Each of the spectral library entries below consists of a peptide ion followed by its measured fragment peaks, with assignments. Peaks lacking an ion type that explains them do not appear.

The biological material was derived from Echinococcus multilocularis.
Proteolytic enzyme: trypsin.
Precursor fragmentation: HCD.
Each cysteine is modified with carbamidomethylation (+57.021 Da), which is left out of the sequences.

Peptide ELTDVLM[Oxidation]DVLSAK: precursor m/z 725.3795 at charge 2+
102.056	26	a1
104.054	18	imm. M
129.103	86	y1-H2O
130.086	33	y1-NH3
147.113	51	y1
200.139	32	y2-H2O
201.124	62	y2-NH3
215.139	100	a2
225.124	23	b2-H2O
243.132	30	b2
305.184	34	y3
326.171	17	b3-H2O
418.264	15	y4
441.199	26	b4-H2O
517.330	15	y5
632.365	20	y6
715.395	17	y7-CH4SO
779.395	29	y7
892.483	38	y8
1143.628	14	y11-CH4SO
Estimated probability: 99%

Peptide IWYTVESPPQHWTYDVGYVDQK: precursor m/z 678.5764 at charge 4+
187.087	13	y3-NH3++
187.108	17	DV-CO internal
193.098	35	GY-CO internal
201.124	20	TV internal
215.103	10	DV internal
221.092	17	GY internal
229.119	9	VE internal
237.123	16	YT-CO internal
247.107	21	YT-H2O internal
257.160	25	y2-H2O
258.144	50	y2-NH3
265.118	15	YT internal
272.175	41	a2
275.173	45	y2
300.171	76	b2
324.146	9	HW internal
346.176	15	y6-H2O++
390.198	46	y3
435.186	11	YDVG internal
460.228	14	PPQH internal
463.235	13	b3
489.267	49	y4
546.269	15	b4-H2O
564.276	12	b4
645.338	15	b5-H2O
652.330	24	y5
709.351	100	y6
747.360	10	PPQHWT internal
808.418	22	y7
916.931	12	y15++
917.440	17	y15++ isotope
923.452	17	y8
Estimated probability: 99%

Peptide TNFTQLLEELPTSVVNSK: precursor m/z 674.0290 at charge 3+
147.113	9	y1
171.113	16	PT-CO internal
199.071	5	b2-NH3
199.108	13	PT internal
214.119	5	VN internal
215.140	11	LE-CO internal
216.098	27	b2
227.176	7	LL internal
234.146	9	y2
241.082	11	EE-H2O internal
243.133	16	LE internal
259.092	20	EE internal
268.130	12	PTS-H2O internal
286.139	13	PTS internal
331.163	9	y3-NH3
343.198	6	TQL internal
348.188	28	y3
363.167	11	b3
372.177	7	LEE internal
377.182	5	FTQ internal
385.207	17	PTSV internal
416.231	27	y8++
446.204	6	b4-H2O
447.255	24	y4
456.281	5	TQLL internal
484.276	12	QLLE internal
546.325	9	y5
574.265	7	b5-H2O
592.273	9	b5
633.357	32	y6
687.349	9	b6-H2O
705.357	26	b6
734.404	29	y7
801.416	7	b7-NH3
813.441	9	y8-H2O
818.434	9	b7
831.457	100	y8
929.465	6	b8-H2O
930.467	6	b8-NH3
947.479	8	b8
1076.525	5	b9
Estimated probability: 90%